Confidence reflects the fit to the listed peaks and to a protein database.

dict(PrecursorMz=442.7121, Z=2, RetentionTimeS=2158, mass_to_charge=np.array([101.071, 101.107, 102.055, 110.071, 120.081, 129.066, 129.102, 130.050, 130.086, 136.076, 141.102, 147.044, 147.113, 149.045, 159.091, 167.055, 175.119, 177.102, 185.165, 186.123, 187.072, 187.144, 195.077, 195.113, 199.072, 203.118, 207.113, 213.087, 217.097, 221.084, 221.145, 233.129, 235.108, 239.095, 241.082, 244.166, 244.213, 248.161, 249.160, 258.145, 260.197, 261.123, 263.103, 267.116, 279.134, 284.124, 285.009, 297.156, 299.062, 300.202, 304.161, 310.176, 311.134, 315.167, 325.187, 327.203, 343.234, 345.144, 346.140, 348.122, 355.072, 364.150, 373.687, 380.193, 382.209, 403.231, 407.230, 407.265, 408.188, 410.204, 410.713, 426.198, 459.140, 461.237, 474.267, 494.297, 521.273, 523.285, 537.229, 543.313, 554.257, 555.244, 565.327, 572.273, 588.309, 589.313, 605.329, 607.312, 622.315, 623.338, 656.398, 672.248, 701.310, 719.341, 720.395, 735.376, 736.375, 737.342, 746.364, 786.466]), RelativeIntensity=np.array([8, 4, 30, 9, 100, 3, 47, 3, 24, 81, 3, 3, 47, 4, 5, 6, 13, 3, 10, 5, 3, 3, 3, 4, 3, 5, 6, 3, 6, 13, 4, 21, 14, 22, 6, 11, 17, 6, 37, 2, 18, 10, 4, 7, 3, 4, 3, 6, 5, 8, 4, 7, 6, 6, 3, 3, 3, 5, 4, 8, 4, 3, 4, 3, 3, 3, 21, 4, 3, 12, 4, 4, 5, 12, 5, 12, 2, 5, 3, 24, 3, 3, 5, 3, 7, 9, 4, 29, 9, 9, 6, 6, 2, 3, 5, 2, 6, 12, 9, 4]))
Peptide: FDTNPYK, near certain
Modifications: none
Molecular formula: C41H57N9O13
Calculated mass: 883.4076 Da
Intensity explained: 38%
Backbone bonds with an ion: 6 of 6
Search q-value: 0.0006
Source protein: DEAD/DEAH box helicase, putative (EHI_125170, C4M620)
Protein positions: 352-358
Organism: Entamoeba histolytica
Order taken from the database: none
Explained peaks: 120.081 Imm-F, 136.076 Imm-Y, 129.102 y1-18, 147.113 y1, 130.086 y1-17, 407.230 y3, 235.108 a2, 737.342 y6, 622.315 y5, 310.176 y2, 263.103 b2, 346.140 b3-18, 101.107 Imm-K, 364.150 b3, 719.341 y6-18, 521.273 y4
Another precursor seems to contribute: KGEEQEESFIK [z=3] - 186.123 b2, 260.197 y2, 315.167 b3, 407.265 y3, 494.297 y4, 623.338 y5, 701.310 b6

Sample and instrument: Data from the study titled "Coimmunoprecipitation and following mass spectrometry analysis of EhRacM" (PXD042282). Origin (species): Entamoeba histolytica HM-1:IMSS. Sample details: strain: HM-1:IMSS; material: trophozoites; genotype: empty vector (pEhEx-HA mock); treatment: DSP crosslinking; medium: BIS medium; extract: anti-HA co-immunoprecipitation eluate. Enzyme: trypsin. Acquisition instrument: Orbitrap Fusion Lumos.